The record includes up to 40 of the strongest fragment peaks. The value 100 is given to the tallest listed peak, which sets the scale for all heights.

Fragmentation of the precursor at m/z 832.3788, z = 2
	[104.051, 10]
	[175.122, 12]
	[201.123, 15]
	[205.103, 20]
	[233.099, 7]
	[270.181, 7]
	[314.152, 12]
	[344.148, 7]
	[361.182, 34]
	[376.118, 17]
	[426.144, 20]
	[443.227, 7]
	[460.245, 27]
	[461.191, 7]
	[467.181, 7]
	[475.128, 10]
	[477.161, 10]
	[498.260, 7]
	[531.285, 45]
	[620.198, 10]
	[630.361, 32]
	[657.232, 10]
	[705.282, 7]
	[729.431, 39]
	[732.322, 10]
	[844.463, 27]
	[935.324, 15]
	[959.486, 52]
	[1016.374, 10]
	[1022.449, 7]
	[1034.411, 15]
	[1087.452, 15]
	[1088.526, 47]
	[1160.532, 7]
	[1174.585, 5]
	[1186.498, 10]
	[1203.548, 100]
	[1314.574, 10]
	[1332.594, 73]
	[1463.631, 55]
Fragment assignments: y1 +R at 175.122, y3 +AD at 361.182, y4 +V at 460.245, y5 +A at 531.285, y6 +V at 630.361, y7 +V at 729.431, y8 +D at 844.463, y9 +D at 959.486, y10 +E at 1088.526, y11 +D at 1203.548, y12 +E at 1332.594, y13 +M at 1463.631, y13 2+ at 732.322, b2 +VT at 201.123, b6 at 705.282, b8 +DD at 935.324, b9 +V at 1034.411, y4-NH3 at 443.227, y12-H2O at 1314.574, b3-H2O at 314.152, b9-H2O at 1016.374, b11-H2O at 1186.498, VVA internal at 270.181, MED internal at 376.118, imm M at 104.051
Peptide: VTMEDEDDVVAVADR - 99%
Modifications: none; Formula: C67H110N18O29S; Calculated mass: 1662.7407 Da; Mass error: +1.4 ppm; Intensity explained: 82%; Precursor neutral mass: 1662.743 Da; Stretches of unproven order: V1-T2, A13-D14

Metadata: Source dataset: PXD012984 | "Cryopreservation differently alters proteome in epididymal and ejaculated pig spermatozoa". Organism of origin: Sus scrofa domesticus. Sample conditions: material: spermatozoa. Peptides were generated by digestion with trypsin. For these measurements the instrument was TripleTOF 5600.